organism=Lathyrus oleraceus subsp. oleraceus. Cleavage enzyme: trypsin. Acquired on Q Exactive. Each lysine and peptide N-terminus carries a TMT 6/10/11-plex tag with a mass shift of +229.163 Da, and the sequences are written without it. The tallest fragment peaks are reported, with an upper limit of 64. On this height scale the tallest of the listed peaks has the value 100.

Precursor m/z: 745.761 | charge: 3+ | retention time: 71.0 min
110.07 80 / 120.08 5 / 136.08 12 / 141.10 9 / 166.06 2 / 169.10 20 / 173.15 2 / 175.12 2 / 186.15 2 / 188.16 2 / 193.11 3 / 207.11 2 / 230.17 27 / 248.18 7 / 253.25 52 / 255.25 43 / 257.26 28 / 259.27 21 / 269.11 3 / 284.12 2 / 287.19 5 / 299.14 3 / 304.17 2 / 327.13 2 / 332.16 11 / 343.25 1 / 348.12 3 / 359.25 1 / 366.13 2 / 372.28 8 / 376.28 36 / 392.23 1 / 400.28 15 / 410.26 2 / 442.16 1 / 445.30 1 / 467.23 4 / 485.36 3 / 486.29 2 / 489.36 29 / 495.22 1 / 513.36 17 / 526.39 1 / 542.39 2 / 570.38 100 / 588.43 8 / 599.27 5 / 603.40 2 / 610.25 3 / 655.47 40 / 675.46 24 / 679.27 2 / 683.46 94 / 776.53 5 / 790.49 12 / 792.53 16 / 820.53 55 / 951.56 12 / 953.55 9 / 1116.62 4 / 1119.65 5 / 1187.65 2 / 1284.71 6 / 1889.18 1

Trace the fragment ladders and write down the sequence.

Precursor neutral mass is 2234.261 Da (m/z 745.761, charge state 3+).

Stepping through the y ions from the C-terminus, beginning from water plus a proton (19.018):
y1 376.28: +357.26 = K(+229.16)
y2 489.36: +113.08 = L/I
y3 588.43: +99.07 = V
y4 675.46: +87.03 = S
y5 790.49: +115.03 = D
y6 953.55: +163.06 = Y
y7 1116.62: +163.07 = Y
y8 1187.65: +71.03 = A
y9 1284.71: +97.06 = P
From the last y ion to the whole peptide (MH+): 950.56 = a gap (residues unknown)

b ladder (N-terminus first), start = proton (1.007):
b1 287.19: +286.18 = G with the terminal +229.16
b2 400.28: +113.09 = L/I
b3 513.36: +113.08 = L/I
b4 570.38: +57.02 = G
b5 683.46: +113.08 = L/I
b6 820.53: +137.07 = H
b7 951.56: +131.03 = M
b9 1119.65: +168.09 = possibly A + P (order not shown)

Match = GLLGIHMPAYYDSVIK, mass (calc.) = 2234.254 Da. Caveat: nothing in these steps tells L from I.

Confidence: 99%
Annotation: 110.07 Imm-H | 136.08 Imm-Y | 141.10 int(PA-CO) | 169.10 int(PA) | 230.17 whole tag | 269.11 int(HM) | 287.19 b1+ | 299.14 int(YY-CO) | 327.13 int(YY) | 332.16 int(PAY) | 348.12 int(YDS-H2O) | 359.25 y1-NH3+ | 366.13 int(YDS) | 372.28 a2+ | 376.28 y1+ | 400.28 b2+ | 442.16 int(YYD) | 485.36 a3+ | 489.36 y2+ | 495.22 int(PAYY) | 513.36 b3+ | 542.39 a4+ | 570.38 b4+ | 588.43 y3+ | 610.25 int(PAYYD) | 655.47 a5+ | 675.46 y4+ | 683.46 b5+ | 790.49 y5+ | 792.53 a6+ | 820.53 b6+ | 951.56 b7+ | 953.55 y6+ | 1116.62 y7+ | 1119.65 b9+ | 1187.65 y8+ | 1284.71 y9+